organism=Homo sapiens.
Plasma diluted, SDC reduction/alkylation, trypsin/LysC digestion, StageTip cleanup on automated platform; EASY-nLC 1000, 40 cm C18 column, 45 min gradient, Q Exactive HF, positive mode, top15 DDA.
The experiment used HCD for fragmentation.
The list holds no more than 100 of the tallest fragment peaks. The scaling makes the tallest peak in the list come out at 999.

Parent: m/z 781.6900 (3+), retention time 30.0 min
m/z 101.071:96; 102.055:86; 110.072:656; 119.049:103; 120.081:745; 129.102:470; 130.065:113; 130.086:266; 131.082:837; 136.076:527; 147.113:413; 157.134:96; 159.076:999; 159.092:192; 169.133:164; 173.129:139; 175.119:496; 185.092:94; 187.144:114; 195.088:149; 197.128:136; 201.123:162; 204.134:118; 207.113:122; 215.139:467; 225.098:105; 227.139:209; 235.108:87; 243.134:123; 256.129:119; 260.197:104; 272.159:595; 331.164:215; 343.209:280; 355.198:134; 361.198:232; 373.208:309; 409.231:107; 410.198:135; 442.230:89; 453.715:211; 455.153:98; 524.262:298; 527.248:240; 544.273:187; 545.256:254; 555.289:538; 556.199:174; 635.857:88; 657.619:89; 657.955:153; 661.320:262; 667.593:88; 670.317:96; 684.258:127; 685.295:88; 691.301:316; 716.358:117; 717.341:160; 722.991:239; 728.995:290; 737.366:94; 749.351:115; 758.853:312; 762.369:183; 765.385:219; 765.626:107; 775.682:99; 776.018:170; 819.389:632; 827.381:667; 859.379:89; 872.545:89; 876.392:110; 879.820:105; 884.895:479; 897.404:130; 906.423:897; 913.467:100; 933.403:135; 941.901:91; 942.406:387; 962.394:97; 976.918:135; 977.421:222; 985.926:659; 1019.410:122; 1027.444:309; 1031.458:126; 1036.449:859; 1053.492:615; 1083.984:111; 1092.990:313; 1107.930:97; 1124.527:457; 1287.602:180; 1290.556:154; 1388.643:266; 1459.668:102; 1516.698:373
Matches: {"SALTSDN(deam)HGATYAFSGTHYWR": 0.99}
Modifications: deamidation on N7 | Molecular formula: C104H143N29O34 | Calculated monoisotopic mass: 2342.0352 Da | Mass error: +5.5 ppm | Explained intensity: 70% | Taxon: Homo sapiens | Order not shown by the fragments: S1-A2
Ions assigned: 110.072 H immonium, 120.081 F immonium, 131.082 a2, 136.076 Y immonium, 159.076 b2, 159.092 W immonium, 175.119 y1, 187.144 internal LT-CO, 195.088 internal HG, 197.128 internal LT-H2O, 207.113 internal YA-CO, 215.139 internal LT, 235.108 internal YA, 272.159 b3, 331.164 y4(2+), 355.198 b4-H2O, 361.198 y2, 373.208 b4, 410.198 y6(2+), 442.230 b5-H2O, 453.715 y7(2+), 455.153 internal SDN(deam)H, 524.262 y3, 527.248 y8(2+), 661.320 y4, 691.301 y18(3+), 728.995 y19(3+), 758.853 y13(2+), 762.369 y5, 775.682 prec-H2O(3+), 776.018 prec-NH3(3+), 819.389 y6, 827.381 y14(2+), 884.895 y15(2+), 906.423 y7, 933.403 y16-H2O(2+), 942.406 y16(2+), 976.918 y17-H2O(2+), 977.421 y17-H2O(2+)+i, 985.926 y17(2+), 1027.444 y18-H2O(2+), 1036.449 y18(2+), 1053.492 y8, 1083.984 y19-H2O(2+), 1092.990 y19(2+), 1124.527 y9, 1287.602 y10, 1290.556 b13, 1388.643 y11, 1459.668 y12, 1516.698 y13